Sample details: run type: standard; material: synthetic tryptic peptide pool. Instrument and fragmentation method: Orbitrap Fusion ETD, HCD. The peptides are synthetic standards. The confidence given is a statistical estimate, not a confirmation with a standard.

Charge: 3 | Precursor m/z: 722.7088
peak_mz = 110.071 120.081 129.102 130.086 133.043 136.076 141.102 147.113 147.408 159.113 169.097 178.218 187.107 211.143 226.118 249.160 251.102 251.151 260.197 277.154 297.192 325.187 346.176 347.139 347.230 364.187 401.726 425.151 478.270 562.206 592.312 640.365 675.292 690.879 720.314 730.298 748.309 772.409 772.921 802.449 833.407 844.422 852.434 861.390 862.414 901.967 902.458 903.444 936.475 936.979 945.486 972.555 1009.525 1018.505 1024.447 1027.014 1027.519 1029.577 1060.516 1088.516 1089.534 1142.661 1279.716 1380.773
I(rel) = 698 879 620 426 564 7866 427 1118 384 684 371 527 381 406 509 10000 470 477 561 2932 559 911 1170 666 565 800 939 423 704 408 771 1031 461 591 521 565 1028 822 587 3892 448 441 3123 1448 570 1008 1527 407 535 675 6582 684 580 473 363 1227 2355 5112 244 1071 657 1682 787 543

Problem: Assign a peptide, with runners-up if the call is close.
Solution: LYSVC[Carbamidomethyl]YTHIGGLPLNMSIK [0.99]

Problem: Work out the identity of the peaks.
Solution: 110.071 H immonium, 129.102 y1-H2O, 130.086 y1-NH3, 133.043 C(cam) immonium, 136.076 Y immonium, 147.113 y1, 159.113 int(SV-CO), 169.097 int(SV-H2O), 187.107 int(SV), 211.143 int(LP), 249.160 a2, 251.102 int(YS), 251.151 int(HI), 260.197 y2, 277.154 b2, 325.187 int(PLN), 346.176 b3-H2O, 347.139 int(SVC[Carbamidomethyl]), 347.230 y3, 364.187 b3, 401.726 y7 2+, 425.151 int(C[Carbamidomethyl]YT), 478.270 y4, 562.206 int(C[Carbamidomethyl]YTH), 592.312 y5, 640.365 y12 2+, 802.449 y7, 852.434 y15 2+, 901.967 y16 2+, 902.458 y16 2+ isotope, 936.475 y17-H2O 2+, 936.979 y17-NH3 2+, 945.486 y17 2+, 972.555 y9, 1018.505 y18-NH3 2+, 1024.447 b8, 1027.014 y18 2+, 1027.519 y18 2+ isotope, 1029.577 y10, 1142.661 y11, 1279.716 y12, 1380.773 y13

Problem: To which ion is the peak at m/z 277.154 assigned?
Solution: Identity of m/z 277.154: b2 - the first 2 residues (LY), charge 1+.

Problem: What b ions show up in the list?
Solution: b2, b3 and b8.

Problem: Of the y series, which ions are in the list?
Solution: y1, y2, y3, y4, y5, y7, y9, y10, y11, y12, y13, y15, y16, y17 and y18.